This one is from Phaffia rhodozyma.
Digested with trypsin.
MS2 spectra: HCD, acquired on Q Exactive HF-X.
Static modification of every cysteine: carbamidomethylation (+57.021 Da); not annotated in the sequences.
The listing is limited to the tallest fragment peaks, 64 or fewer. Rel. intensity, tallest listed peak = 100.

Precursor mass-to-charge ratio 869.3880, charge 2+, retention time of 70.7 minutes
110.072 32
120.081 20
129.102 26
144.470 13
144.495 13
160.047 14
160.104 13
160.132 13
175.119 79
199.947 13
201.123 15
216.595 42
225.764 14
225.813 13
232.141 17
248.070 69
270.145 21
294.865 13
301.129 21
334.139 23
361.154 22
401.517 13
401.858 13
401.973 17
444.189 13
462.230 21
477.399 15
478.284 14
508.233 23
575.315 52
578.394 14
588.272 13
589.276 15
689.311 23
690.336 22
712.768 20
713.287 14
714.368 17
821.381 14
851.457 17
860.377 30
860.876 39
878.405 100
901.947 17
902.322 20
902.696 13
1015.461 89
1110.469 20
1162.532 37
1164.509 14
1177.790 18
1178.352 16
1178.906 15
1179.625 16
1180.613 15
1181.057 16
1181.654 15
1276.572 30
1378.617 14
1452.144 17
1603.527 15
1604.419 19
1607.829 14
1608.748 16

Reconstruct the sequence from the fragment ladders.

Precursor m/z 869.3880 at 2+ works out to 1736.761 Da neutral mass.

Take water plus a proton (19.018) as the start and read the y series from the C-terminus:
y1 175.119: +156.101 = R
y? 462.230: +287.111 = maybe T + W; order not shown
y? 575.315: +113.085 = L/I
y? 690.336: +115.021 = D
y? 821.381: +131.045 = M
y? 878.405: +57.024 = G
y? 1015.461: +137.056 = H
y? 1162.532: +147.071 = F
y? 1276.572: +114.040 = N
How far from the last y ion to MH+? 461.20 = an unread stretch

b ladder as read from the N-terminus, with a proton (1.007) as the base:
b2 248.070: +247.063 = maybe C(+57.02) + S; order not shown
b3 361.154: +113.084 = L/I
b? 860.377: +499.223 = an unread stretch

The complement of y 1276.572 lies 101.05 from b 361.154: T

Putting the steps together: [gap 247.063]LTNFHGMDL[gap 287.111]R. This is not a full sequence. Read L as L or I.

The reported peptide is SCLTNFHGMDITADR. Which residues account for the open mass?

247.063 = SC(+57.02) (calculated 247.063)
287.111 = TAD (calculated 287.112)
Whole peptide: calculated 1736.761 Da, measured 1736.761.

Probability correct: 99%
Interpreted peaks: 175.119 [y1+], 462.230 [y4+], 575.315 [y5+], 690.336 [y6+], 821.381 [y7+], 878.405 [y8+], 1015.461 [y9+], 508.233 [y9++], 1162.532 [y10+], 1276.572 [y11+], 248.070 [b2+], 361.154 [b3+], 860.377 [b7+], 444.189 [b4-H2O+], 860.876 [prec-NH3++], 110.072 [Imm-H], 120.081 [Imm-F]